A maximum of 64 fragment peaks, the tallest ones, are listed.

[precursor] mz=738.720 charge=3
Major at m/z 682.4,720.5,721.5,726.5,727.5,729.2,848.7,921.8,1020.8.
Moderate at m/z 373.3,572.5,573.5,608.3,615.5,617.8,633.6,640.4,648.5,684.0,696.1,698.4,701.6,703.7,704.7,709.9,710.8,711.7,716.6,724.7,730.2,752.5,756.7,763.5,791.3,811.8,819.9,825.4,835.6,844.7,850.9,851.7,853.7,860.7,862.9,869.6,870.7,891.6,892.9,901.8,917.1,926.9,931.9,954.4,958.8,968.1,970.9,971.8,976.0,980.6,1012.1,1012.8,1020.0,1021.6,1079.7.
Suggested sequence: YSLLAGFVEVGETFEQAVVR - fairly confident
Formula: C102H156N24O31
Calculated monoisotopic mass: 2213.1368 Da
Share of listed intensity explained: 27%
Cleavages seen: 11 of 19
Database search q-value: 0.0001
Protein: NAD(+) diphosphatase (SELMODRAFT_150295, D8RVF9)
Residues: 28-47
Species: Selaginella moellendorffii
Neutral mass: 2213.138 Da
Order not fixed by the main ion series: Y1-L4, A5-F7, G11-E12, Q16-A17
Fragment ions:
ion	m/z
y3	373.3
y5	572.5
b12(2+)	633.6
y12(2+)	682.4
b13(2+)	684.0
y6	701.6
b7	752.5
y7	848.7
b8	851.7
y16(2+)	869.6
b17(2+)	921.8
b9	980.6
b19(2+)	1020.8
b10	1079.7

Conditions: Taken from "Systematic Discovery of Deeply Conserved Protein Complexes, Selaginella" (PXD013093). Species sampled: Selaginella moellendorffii. enzyme=trypsin. Instrument of acquisition: Orbitrap Fusion Lumos. Fragment tolerance: 0.5 m/z.